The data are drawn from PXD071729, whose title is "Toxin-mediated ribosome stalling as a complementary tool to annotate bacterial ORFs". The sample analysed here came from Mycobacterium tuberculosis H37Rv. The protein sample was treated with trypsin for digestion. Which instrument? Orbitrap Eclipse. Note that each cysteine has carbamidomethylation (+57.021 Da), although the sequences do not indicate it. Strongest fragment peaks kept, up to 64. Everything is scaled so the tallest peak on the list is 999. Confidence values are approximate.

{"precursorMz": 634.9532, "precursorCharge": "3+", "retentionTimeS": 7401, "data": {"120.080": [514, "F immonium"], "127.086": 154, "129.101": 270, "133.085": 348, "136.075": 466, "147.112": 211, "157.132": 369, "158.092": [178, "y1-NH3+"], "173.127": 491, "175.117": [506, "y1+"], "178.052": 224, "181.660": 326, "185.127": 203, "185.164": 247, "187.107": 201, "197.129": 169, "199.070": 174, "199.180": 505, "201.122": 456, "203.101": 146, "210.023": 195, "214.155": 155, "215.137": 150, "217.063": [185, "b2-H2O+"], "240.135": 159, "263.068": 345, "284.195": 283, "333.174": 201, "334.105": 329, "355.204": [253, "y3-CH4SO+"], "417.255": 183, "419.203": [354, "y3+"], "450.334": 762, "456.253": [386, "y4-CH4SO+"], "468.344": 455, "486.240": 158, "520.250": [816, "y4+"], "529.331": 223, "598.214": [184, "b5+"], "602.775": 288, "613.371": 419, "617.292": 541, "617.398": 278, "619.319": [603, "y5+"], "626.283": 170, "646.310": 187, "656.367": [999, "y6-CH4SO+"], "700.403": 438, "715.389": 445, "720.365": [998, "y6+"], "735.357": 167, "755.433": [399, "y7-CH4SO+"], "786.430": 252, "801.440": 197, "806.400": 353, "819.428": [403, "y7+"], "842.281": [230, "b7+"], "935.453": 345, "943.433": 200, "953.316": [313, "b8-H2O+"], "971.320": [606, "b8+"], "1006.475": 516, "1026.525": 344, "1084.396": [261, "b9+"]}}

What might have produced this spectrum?
1) M[Oxidation]STFDEDEIVTVTPM[Oxidation]R | 0.99

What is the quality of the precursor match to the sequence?
theoretical_mz=634.9535; error=-0.5 ppm.

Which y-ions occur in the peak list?
y1, y3, y4, y5, y6 and y7.